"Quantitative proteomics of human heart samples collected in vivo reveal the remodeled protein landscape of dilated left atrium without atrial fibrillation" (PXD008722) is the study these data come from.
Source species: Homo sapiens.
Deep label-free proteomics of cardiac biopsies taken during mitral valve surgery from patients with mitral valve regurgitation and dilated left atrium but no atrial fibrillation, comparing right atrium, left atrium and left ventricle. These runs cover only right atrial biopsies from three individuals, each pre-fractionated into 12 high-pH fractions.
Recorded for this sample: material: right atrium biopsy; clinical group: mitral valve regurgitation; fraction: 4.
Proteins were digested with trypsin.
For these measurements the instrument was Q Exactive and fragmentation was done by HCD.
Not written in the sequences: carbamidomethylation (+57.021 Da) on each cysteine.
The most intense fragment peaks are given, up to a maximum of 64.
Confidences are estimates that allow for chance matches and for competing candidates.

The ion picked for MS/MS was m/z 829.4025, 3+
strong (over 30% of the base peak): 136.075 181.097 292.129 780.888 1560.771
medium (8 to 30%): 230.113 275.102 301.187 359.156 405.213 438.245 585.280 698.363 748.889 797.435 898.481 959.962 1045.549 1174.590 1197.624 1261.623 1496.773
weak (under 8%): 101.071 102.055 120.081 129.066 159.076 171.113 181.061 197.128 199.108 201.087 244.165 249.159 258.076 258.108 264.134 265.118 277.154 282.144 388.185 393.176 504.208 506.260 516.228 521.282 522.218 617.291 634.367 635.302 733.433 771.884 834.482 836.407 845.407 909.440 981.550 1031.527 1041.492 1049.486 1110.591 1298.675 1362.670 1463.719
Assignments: 101.071 Imm-Q; 102.055 Imm-E; 120.081 Imm-F; 129.066 int(GA); 136.075 Imm-Y; 159.076 int(TG); 171.113 int(PT-CO); 181.097 int(PT-H2O); 199.108 int(PT); 201.087 int(AE); 230.113 int(TGA); 244.165 y2; 249.159 int(LY-CO); 258.108 int(GAE); 264.134 a2; 265.118 int(YT); 275.102 b2-NH3; 277.154 int(LY); 292.129 b2; 301.187 y3; 359.156 int(TGAE); 388.185 b3-NH3; 393.176 int(YTGA); 405.213 b3; 438.245 y4; 506.260 int(QLYT); 516.228 int(PTTSE); 521.282 y5-CH4SO; 585.280 y5; 634.367 y6-CH4SO; 698.363 y6; 733.433 y7-CH4SO; 748.889 y14-CH4SO 2+; 771.884 y14-H2O 2+; 780.888 y14 2+; 797.435 y7; 834.482 y8-CH4SO; 836.407 y15-H2O 2+; 845.407 y15 2+; 898.481 y8; 909.440 y17 2+; 959.962 y18 2+; 981.550 y9-CH4SO; 1041.492 y19 2+; 1045.549 y9; 1110.591 y10-CH4SO; 1174.590 y10; 1197.624 y11-CH4SO; 1261.623 y11; 1298.675 y12-CH4SO; 1362.670 y12; 1463.719 y13; 1496.773 y14-CH4SO; 1560.771 y14
Hits:
1. YQLYTGAEPTTSEFTVLM(+15.99)HGPK [very strong, 99%]
Modifications: oxidation on M18 | Molecular formula: C112H168N26O36S | Monoisotopic mass: 2485.1835 Da | Mass error: +0.9 ppm | Matched intensity: 93% | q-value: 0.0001 | From protein: Sarcalumenin (SRL, Q86TD4) | Position in protein: 121-142 | Taxon: Homo sapiens | Measured neutral mass: 2485.186 Da